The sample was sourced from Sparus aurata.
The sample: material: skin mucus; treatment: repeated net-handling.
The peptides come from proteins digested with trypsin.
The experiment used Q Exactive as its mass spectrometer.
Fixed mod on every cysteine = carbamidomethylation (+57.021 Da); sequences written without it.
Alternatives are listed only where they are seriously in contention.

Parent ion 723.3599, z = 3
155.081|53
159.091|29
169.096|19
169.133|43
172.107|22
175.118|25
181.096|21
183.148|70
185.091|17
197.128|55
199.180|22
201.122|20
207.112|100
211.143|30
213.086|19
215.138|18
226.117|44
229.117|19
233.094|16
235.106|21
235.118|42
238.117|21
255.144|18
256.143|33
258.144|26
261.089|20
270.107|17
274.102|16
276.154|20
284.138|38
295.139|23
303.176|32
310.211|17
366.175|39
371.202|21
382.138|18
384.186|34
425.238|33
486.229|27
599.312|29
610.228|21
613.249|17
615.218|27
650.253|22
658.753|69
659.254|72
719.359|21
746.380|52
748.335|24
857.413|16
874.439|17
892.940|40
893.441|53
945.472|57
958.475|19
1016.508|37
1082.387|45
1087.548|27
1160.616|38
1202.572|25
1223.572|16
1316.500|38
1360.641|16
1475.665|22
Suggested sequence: TGPGAPVLDSADAAAQFIDSHK, 0.99
Modified residues: none; Precursor error: +1.5 ppm; Intensity explained: 35%; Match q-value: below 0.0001; From protein: Protein disulfide-isomerase (LOC115582785, A0A671XCS0); Residues: 180-201
Peak identities: 945.472: y8 | 893.441: y17^2 M+1 | 746.380: y6 | 226.117: internal PGA | 892.940: y17^2 | 366.175: b5-H2O | 1016.508: y9 | 384.186: b5 | 425.238: internal PVLD | 599.312: y5 | 1087.548: y10 | 486.229: y4 | 1202.572: y11 | 295.139: b4-H2O | 1475.665: y14 | 235.106: y4-NH3^2 | 371.202: y3 | 238.117: b3-H2O | 310.211: internal PVL | 874.439: y7 | 274.102: internal DSA | 1360.641: y13 | 857.413: y7-NH3